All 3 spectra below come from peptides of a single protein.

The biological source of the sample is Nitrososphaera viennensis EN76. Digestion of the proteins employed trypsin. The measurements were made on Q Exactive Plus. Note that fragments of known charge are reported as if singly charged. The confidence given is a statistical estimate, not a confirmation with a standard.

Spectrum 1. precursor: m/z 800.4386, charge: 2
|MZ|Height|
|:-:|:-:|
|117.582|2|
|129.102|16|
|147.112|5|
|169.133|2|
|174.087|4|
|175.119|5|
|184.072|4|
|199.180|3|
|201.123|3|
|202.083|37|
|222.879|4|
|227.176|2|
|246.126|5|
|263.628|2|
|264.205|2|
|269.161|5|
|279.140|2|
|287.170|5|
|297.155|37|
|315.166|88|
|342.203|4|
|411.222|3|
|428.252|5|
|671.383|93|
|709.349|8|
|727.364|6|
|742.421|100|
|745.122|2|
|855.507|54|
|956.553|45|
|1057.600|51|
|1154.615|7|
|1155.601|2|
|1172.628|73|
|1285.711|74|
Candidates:
* NSILDTTIAPAQISR: 0.99
Fragment matches: 742.42 y7, 671.38 y6, 315.17 b3, 1285.71 y12, 1172.63 y11, 855.51 y8, 1057.60 y10, 956.55 y9, 297.16 b3-H2O, 202.08 b2, 1154.62 y11-H2O, 727.36 b7-H2O, 287.17 a3, 428.25 b4, 175.12 y1, 184.07 b2-H2O, 174.09 a2, 342.20 int ILD, 201.12 int SI, 199.18 int IL-CO, 411.22 b4-NH3, 1155.60 y11-NH3, 227.18 int IL

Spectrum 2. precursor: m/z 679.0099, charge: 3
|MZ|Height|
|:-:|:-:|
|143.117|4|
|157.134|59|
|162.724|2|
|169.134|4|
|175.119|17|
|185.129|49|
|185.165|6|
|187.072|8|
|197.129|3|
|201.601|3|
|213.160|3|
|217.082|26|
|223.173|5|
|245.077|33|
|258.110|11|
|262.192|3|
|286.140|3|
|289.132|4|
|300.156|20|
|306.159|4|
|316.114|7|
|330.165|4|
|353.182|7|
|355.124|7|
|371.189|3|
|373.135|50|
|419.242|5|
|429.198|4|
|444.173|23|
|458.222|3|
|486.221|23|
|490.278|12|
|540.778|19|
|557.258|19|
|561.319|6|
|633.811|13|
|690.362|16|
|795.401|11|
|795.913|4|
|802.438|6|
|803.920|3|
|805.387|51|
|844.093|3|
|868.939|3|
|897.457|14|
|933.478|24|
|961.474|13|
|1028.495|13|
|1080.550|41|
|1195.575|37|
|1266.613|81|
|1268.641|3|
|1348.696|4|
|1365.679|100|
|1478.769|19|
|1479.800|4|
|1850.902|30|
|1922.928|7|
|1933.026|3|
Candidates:
* IADEQIVADFKDEAAIMR: 0.99
Fragment matches: 1365.68 y12, 1266.61 y11, 157.13 a2, 805.39 y7, 373.14 int DEQ, 185.13 b2, 1080.55 y9, 1195.58 y10, 245.08 int DE, 1850.90 y16, 217.08 int DE-CO, 933.48 y8, 444.17 int ADEQ, 486.22 int DEQI, 300.16 b3, 540.78 y9(2+), 557.26 b5, 1478.77 y13, 175.12 y1, 690.36 y6, 961.47 y17(2+), 633.81 y11(2+), 490.28 y4, 258.11 int EQ, 795.40 y14-NH3(2+), 187.07 int AD, 353.18 int EQI-H2O, 355.12 int DEQ-H2O, 316.11 int ADE, 185.17 int IV-CO, 561.32 y5, 419.24 y3, 306.16 y2, 429.20 b4, 289.13 y2-NH3, 371.19 int EQI, 803.92 y14(2+), 213.16 int IV, 286.14 int VAD

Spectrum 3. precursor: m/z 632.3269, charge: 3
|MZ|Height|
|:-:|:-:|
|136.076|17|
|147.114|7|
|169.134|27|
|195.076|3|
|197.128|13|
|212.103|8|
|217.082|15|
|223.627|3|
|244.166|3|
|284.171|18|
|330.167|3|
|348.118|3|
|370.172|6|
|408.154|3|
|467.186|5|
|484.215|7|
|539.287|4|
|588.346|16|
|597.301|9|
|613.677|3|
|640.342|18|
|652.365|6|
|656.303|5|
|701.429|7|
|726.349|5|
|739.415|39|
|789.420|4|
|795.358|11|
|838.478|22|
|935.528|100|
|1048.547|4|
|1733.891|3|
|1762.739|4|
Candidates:
* NPSGQIESFPVVENIHK: 0.99
Fragment matches: 935.53 y8, 739.42 y6, 169.13 int PV-CO, 838.48 y7, 640.34 y5, 284.17 y2, 217.08 int ES, 197.13 int PV, 795.36 b8-H2O, 597.30 b6, 212.10 b2, 484.22 b5, 147.11 y1, 370.17 int PSGQ, 652.37 int PVVENI, 726.35 b7, 467.19 b5-NH3, 195.08 b2-NH3, 330.17 int IES

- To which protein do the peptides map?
  N5-carboxyaminoimidazole ribonucleotide synthase (purK, A0A060HMB6).

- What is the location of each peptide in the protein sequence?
  IADEQIVADFKDEAAIMR (19-36), NPSGQIESFPVVENIHK (170-186), NSILDTTIAPAQISR (187-201).

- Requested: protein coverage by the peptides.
  50 of 360 residues (14%).